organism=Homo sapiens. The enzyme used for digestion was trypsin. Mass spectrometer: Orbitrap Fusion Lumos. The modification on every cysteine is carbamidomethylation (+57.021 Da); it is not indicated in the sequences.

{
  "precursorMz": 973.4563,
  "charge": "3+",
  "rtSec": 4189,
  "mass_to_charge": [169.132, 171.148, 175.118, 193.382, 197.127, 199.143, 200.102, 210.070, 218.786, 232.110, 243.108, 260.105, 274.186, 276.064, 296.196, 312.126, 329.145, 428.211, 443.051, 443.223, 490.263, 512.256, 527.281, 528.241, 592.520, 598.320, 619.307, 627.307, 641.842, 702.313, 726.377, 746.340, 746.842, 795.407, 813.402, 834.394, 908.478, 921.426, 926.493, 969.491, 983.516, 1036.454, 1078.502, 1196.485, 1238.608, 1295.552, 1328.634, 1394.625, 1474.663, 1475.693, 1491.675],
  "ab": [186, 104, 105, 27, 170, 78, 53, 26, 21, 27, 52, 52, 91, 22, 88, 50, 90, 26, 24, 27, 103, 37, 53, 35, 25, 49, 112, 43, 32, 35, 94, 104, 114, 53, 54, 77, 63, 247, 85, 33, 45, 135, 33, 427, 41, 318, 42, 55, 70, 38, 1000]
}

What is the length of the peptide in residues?
The peptide has 27 residues.

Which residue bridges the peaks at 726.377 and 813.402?
The spacing of 87.025 matches serine (S), whose residue mass is 87.032.

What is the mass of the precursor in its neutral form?
First m/z − 1.00728, then × 3: 2917.347 Da.

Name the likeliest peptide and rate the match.
- VVAQEAQSLGGQCVPVVCDSSQESEVR (confidence 99%)

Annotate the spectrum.
y1 = 175.118, y2 = 274.186, y4 = 490.263, y5 = 619.307, y7 = 834.394, y8 = 921.426, y9 = 1036.454, y10 = 1196.485, y11 = 1295.552, y12 = 1394.625, y13 = 1491.675, y13²⁺ = 746.340, b2 = 199.143, b5 = 527.281, b6 = 598.320, b7 = 726.377, b8 = 813.402, b9 = 926.493, b10 = 983.516, b13 = 1328.634, b9-H2O = 908.478, a2 = 171.148, int(VP-CO) = 169.132, int(VP) = 197.127, int(AQ) = 200.102, int(CV-CO) = 232.110, int(GGQ) = 243.108, int(CV) = 260.105, int(CD) = 276.064, int(VPV) = 296.196, int(AQE) = 329.145, int(VAQE) = 428.211, y13²⁺ iso1 = 746.842

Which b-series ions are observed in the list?
b2, b5, b6, b7, b8, b9, b10 and b13.

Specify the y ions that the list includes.
y1, y2, y4, y5, y7, y8, y9, y10, y11, y12 and y13.